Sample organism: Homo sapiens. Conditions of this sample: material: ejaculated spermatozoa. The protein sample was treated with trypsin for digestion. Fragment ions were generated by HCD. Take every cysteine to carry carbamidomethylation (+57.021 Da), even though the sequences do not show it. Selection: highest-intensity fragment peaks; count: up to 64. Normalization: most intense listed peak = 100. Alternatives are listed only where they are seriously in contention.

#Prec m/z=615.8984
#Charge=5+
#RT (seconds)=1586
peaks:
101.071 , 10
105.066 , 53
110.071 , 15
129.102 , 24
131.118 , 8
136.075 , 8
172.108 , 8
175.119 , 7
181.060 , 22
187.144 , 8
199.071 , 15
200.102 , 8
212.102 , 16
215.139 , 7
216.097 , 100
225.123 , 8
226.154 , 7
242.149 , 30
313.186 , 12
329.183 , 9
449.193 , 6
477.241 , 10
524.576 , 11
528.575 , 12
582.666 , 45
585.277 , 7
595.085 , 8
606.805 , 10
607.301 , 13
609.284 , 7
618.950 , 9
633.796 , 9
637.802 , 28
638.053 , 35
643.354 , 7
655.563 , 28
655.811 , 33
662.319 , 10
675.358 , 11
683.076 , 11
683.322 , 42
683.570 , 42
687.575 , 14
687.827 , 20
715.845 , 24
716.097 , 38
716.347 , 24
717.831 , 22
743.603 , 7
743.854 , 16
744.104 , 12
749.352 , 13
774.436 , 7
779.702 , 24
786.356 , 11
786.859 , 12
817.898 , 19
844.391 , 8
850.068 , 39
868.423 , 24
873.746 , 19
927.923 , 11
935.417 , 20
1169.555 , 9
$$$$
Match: SQIQAPNPKQEPWHGENAKGESGQSTNR, 0.90
Elemental formula: C128H199N43O46 | Calculated monoisotopic mass: 3074.4554 Da | Precursor error: +0.1 ppm | Matched intensity: 33% | Backbone bonds with an ion: 13 of 27 | Protein's organism: Homo sapiens | Order taken from the database: S1-Q2, P6-N7, P8-E11, P12-W13, G15-K19, G20-E21, G23-Q24, S25-N27
Peaks accounted for: imm(Q) = 101.07; imm(H) = 110.07; y1 = 175.12; b2-17 = 199.07; b2 = 216.10; internal-IQA = 313.19; b3 = 329.18; y4 = 477.24; y15(3+) = 524.58; y17(3+) = 618.95; y6 = 662.32; y14(2+) = 717.83; y7 = 749.35; y21(3+) = 779.70; y15(2+) = 786.36; y15(2+) iso1 = 786.86; y23(3+) = 850.07; y24(3+) = 873.75; y17(2+) = 927.92; y9 = 935.42